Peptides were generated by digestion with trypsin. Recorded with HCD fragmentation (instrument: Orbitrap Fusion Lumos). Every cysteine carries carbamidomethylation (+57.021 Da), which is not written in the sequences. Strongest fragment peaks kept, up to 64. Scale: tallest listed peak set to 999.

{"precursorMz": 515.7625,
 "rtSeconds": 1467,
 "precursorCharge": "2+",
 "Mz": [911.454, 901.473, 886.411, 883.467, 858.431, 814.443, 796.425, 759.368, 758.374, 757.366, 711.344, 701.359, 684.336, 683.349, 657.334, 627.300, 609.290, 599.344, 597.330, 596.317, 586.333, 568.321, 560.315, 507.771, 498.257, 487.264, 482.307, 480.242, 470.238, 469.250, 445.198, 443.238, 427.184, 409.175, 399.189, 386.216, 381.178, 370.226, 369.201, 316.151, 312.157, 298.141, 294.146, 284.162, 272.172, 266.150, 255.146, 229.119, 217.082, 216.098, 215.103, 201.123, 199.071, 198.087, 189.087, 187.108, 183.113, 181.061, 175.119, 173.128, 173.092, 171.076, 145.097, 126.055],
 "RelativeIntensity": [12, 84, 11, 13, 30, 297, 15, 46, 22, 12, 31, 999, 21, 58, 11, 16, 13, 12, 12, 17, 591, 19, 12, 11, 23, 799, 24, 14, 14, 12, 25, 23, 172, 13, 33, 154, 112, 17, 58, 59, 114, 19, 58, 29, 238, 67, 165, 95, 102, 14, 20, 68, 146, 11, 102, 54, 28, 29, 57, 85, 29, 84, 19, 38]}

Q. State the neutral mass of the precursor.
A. 1029.510 Da, from (m/z − 1.00728) × 2.

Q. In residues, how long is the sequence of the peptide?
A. Residue count: 9.

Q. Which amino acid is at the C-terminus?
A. R, arginine.

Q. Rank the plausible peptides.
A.
  ESLDVTNPR 99%

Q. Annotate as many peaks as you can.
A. 173.128 internal SL-CO, 175.119 y1, 183.113 internal SL-H2O, 187.108 internal DV-CO, 189.087 a2, 198.087 internal TN-H2O, 199.071 b2-H2O, 201.123 internal SL, 215.103 internal DV, 216.098 internal TN, 217.082 b2, 229.119 internal LD, 255.146 y2-NH3, 272.172 y2, 298.141 internal SLD-H2O, 312.157 b3-H2O, 316.151 internal SLD, 386.216 y3, 427.184 b4-H2O, 445.198 b4, 469.250 y4-H2O, 470.238 y4-NH3, 487.264 y4, 568.321 y5-H2O, 586.333 y5, 627.300 b6-H2O, 683.349 y6-H2O, 684.336 y6-NH3, 701.359 y6, 814.443 y7, 883.467 y8-H2O, 901.473 y8

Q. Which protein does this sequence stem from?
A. Cytochrome P450 2C38 (Cyp2c38, P56655), residues 253 to 261; number of other genes with the same peptide: 6.

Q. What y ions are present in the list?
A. y1, y2, y3, y4, y5, y6, y7 and y8.